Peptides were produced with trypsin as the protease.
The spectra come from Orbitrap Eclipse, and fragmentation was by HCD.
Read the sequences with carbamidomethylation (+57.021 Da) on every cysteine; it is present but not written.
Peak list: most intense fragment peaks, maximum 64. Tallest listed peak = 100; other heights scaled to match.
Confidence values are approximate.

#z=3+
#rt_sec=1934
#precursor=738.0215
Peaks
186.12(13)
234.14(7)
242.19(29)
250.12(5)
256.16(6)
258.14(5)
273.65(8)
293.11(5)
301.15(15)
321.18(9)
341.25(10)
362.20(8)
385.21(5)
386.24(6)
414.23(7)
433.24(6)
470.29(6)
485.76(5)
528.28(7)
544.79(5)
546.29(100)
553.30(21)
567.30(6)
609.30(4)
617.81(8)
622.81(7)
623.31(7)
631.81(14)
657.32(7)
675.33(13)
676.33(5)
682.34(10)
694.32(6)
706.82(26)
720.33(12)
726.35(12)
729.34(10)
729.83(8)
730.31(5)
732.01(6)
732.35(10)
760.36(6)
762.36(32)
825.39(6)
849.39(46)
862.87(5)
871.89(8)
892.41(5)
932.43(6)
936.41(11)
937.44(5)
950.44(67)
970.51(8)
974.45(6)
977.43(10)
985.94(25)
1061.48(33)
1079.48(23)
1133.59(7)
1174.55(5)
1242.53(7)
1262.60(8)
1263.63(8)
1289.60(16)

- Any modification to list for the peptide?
  No, none.

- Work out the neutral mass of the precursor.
  A neutral mass of 2211.043 Da follows from (m/z − 1.00728) × 3.

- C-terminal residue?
  Lysine, i.e. K.

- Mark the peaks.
  y6 546.29
y10 950.44
y9 849.39
y11-H2O 1061.48
y8 762.36
b2 242.19
y18++ 985.94
y11 1079.48
b10++ 631.81
y7 675.33
y17++ 936.41
y18-NH3++ 977.43
p-NH3+++ 732.35
b3 341.25
b11++ 682.34
y3 321.18
b8 970.51
y6++ 273.65
y16++ 871.89
y12 1242.53
b10-H2O++ 622.81
b10-NH3++ 623.31
y7-H2O 657.32
b9 1133.59
y6-H2O 528.28
y2 234.14
y10-H2O 932.43
p-H2O+++ 732.01
b9++ 567.30
b4 470.29
b13-H2O++ 760.36
b14-NH3++ 825.39
int YE 293.11
int EK 258.14
b8++ 485.76
y16-H2O++ 862.87
b17-H2O++ 937.44

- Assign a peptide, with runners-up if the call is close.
  LKVEKEENYETSSEPGASSK
Posterior probability: 99%

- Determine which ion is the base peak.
  m/z 546.29: y6, the last 6 residues (PGASSK), charge 1+.